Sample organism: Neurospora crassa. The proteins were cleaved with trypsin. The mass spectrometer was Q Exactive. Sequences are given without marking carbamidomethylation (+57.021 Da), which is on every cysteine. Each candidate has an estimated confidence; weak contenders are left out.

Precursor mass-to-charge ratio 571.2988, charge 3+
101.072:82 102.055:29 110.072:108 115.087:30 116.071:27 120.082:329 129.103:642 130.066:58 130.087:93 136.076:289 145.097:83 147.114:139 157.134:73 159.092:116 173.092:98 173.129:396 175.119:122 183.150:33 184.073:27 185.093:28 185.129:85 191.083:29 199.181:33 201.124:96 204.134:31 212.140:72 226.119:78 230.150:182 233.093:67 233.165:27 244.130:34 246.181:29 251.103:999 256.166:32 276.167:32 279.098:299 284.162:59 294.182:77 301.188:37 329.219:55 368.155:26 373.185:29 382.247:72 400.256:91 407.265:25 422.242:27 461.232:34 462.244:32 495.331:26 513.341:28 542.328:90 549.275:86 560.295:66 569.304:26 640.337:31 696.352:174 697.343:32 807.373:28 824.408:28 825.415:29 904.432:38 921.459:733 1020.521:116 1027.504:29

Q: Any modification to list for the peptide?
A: None to report.

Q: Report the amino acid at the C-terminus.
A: Arginine (R)

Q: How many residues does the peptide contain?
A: Residue count: 14.

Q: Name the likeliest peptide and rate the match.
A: DYLATKVPQFSWTR 0.99

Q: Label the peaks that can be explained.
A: 175.12 (y1); 276.17 (y2); 462.24 (y3); 549.28 (y4); 696.35 (y5); 824.41 (y6); 921.46 (y7); 461.23 (y7++); 1020.52 (y8); 279.10 (b2); 807.37 (y6-NH3); 904.43 (y7-NH3); 251.10 (a2); 145.10 (internal-AT-CO); 157.13 (internal-LA-CO); 173.09 (internal-AT); 185.13 (internal-LA); 212.14 (internal-TK-H2O); 226.12 (internal-PQ); 230.15 (internal-TK); 301.19 (internal-ATK); 329.22 (internal-TKV); 373.19 (internal-PQF); 400.26 (internal-ATKV); 101.07 (Q immonium); 120.08 (F immonium); 136.08 (Y immonium); 159.09 (W immonium); 825.42 (y6 13C)

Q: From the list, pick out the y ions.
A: y1, y2, y3, y4, y5, y6, y7 and y8.